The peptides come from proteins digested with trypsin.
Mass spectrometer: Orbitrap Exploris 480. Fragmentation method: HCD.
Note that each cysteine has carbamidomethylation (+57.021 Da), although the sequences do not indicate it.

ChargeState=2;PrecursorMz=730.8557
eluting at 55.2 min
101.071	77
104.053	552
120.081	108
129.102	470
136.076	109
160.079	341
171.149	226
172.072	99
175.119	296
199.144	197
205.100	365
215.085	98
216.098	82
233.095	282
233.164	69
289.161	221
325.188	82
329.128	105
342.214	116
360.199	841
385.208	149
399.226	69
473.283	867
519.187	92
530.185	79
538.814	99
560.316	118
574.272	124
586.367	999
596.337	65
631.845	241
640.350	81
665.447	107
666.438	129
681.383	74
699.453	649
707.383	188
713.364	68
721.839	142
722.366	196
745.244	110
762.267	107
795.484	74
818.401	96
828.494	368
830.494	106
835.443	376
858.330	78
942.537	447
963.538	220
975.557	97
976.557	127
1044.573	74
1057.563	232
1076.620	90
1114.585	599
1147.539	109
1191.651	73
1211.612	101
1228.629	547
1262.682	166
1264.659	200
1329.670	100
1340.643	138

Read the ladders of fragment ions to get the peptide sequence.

Charge 2+ and m/z 730.8557 put the neutral mass of the precursor at 1459.697 Da.

Take water plus a proton (19.018) as the start and read the y series from the C-terminus:
y1 175.119: +156.101 = R
y2 289.161: +114.042 = N
y3 360.199: +71.038 = A
y4 473.283: +113.084 = L/I
y5 586.367: +113.084 = L/I
y6 699.453: +113.086 = L/I
y7 828.494: +129.041 = E
y8 942.537: +114.043 = N
y9 1057.563: +115.026 = D
y10 1114.585: +57.022 = G
y11 1228.629: +114.044 = N
y12 1329.670: +101.041 = T
Intact peptide (MH+) less the final y ion: 131.03 = M

From a start of one proton (1.007), the b ions read from the N-terminal end:
b2 233.095: +232.088 = a gap, perhaps M + T
b? 519.187: +286.092 = unidentified residues
b? 762.267: +243.080 = a gap, perhaps D + Q, or E + N

We match the spectrum to MTNGDNEIIIANR, calculated mass 1459.709 Da. Telling L from I takes more than these masses.

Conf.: fairly high, 90%
What each peak is: 586.367 is y(5) | 473.283 is y(4) | 360.199 is y(3) | 699.453 is y(6) | 1114.585 is y(10) | 104.053 is immonium M | 1228.629 is y(11) | 942.537 is y(8) | 828.494 is y(7) | 205.100 is a(2) | 175.119 is y(1) | 233.095 is b(2) | 1057.563 is y(9) | 289.161 is y(2) | 745.244 is b(7)-NH3 | 762.267 is b(7) | 329.128 is b(3)-H2O | 1211.612 is y(11)-NH3 | 1329.670 is y(12) | 172.072 is internal NG | 215.085 is b(2)-H2O | 519.187 is b(5) | 216.098 is internal TN | 858.330 is b(8)-NH3